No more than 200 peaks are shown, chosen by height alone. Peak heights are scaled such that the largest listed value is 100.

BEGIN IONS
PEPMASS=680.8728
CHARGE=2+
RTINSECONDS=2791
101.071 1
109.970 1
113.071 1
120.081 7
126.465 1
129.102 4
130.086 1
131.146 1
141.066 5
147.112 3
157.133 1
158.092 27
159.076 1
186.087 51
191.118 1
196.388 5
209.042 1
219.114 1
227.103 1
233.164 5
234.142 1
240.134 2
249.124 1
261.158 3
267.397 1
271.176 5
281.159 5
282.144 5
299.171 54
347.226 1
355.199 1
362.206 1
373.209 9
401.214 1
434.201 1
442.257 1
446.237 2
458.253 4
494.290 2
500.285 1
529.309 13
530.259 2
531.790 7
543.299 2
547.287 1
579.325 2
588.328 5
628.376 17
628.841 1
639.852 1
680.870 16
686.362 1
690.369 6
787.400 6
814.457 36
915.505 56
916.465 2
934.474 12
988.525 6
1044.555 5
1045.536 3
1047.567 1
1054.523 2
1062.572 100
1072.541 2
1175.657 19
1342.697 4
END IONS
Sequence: NAIFTWVRPEK, almost certain, 99%
Chemical formula: C64H97N17O16
Monoisotopic mass: 1359.7299 Da
Precursor mass error: +0.8 ppm
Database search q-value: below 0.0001
Taxon: Sordaria macrospora
Ion assignments:
- 147.112: y1
- 373.209: y3
- 529.309: y4
- 628.376: y5
- 814.457: y6
- 915.505: y7
- 458.253: y7^2
- 1062.572: y8
- 531.790: y8^2
- 1175.657: y9
- 588.328: y9^2
- 186.087: b2
- 299.171: b3
- 446.237: b4
- 547.287: b5
- 543.299: b9^2
- 129.102: y1-18
- 130.086: y1-17
- 355.199: y3-18
- 1044.555: y8-18
- 1045.536: y8-17
- 579.325: y9-18^2
- 281.159: b3-18
- 282.144: b3-17
- 530.259: b5-17
- 158.092: a2
- 271.176: a3
- 680.870: prec^2
- 227.103: int(PE)
- 233.164: int(IF-28)
- 249.124: int(FT)
- 261.158: int(IF)
- 362.206: int(IFT)
- 442.257: int(WVR)
- 120.081: imm(F)

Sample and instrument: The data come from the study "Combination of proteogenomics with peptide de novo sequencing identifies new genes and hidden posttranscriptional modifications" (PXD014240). The sample was sourced from Sordaria macrospora. Conditions of this sample: strain: R19027 (wild type); genotype: wild type; genome: PRJNA391581; material: mycelium; time: 7 days; medium: BMM liquid medium; method: trypsin digestion, pH 8. Enzymatic digestion was performed using trypsin.